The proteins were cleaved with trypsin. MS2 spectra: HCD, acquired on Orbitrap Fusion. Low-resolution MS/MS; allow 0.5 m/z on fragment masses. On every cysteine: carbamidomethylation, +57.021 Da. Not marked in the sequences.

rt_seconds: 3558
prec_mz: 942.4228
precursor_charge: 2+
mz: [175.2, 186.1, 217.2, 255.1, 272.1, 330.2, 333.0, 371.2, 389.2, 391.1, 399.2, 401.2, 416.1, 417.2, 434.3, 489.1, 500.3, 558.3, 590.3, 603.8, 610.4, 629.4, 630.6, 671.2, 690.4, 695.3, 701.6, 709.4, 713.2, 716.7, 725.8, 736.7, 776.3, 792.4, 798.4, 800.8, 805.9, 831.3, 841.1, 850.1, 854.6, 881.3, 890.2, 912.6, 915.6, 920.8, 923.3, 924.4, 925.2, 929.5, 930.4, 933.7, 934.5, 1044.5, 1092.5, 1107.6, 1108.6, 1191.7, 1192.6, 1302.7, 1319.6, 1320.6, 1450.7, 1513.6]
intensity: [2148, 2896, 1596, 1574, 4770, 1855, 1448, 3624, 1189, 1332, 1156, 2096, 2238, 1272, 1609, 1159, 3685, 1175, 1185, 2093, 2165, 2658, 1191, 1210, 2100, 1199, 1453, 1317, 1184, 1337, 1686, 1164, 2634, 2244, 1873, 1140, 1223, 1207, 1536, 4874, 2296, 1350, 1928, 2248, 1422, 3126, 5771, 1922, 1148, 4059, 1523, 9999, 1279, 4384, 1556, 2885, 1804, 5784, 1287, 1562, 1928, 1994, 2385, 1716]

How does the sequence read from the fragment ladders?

Precursor at m/z 942.4228 and 2+, hence neutral mass 1882.831 Da.

y series, reading in from the C-terminus, initial value water plus a proton (19.018):
y1 175.2: +156.2 = R
y2 272.1: +96.9 = P
y3 371.2: +99.1 = V
y4 500.3: +129.1 = E
y5 629.4: +129.1 = E
y6 792.4: +163.0 = Y
y7 929.5: +137.1 = H
y8 1044.5: +115.0 = D
y9 1191.7: +147.2 = F
y10 1319.6: +127.9 = K/Q
y11 1450.7: +131.1 = M
Final y -> MH+: 433.1 = a gap of unknown composition

Starting from a proton (1.007), the b series reads from the N-terminus:
b2 186.1: +185.1 = a mass that would fit A + N, or G + K/Q
b4 434.3: +248.2 = a mass that would fit F + T, or M(+15.99) + T
b? 1092.5: +658.2 = a gap of unknown composition
b? 1513.6: +421.1 = a gap of unknown composition
From the final b ion to the full peptide (MH+, water subtracted): 352.2 = a gap of unknown composition

Reading, N- to C-terminus: [185.1 Da][248.2 Da]M(K/Q)FDHYEEVPR (unresolved stretches are given as masses).

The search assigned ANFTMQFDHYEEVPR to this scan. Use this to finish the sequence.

AN accounts for the 185.1 gap (calc. 185.080).
FT accounts for the 248.2 gap (calc. 248.116).
The peptide's calculated mass is 1882.831 Da.

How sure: 99%
Explained peaks: 175.2 y1, 186.1 b2, 255.1 y2-NH3, 272.1 y2, 371.2 y3, 416.1 b4-H2O, 434.3 b4, 500.3 y4, 629.4 y5, 630.6 y5+i, 725.8 y11^2, 776.3 y12^2, 792.4 y6, 850.1 y13^2, 929.5 y7, 930.4 y7+i, 933.7 prec-H2O^2, 1044.5 y8, 1092.5 b9, 1191.7 y9, 1192.6 y9+i, 1319.6 y10, 1320.6 y10+i, 1450.7 y11, 1513.6 b12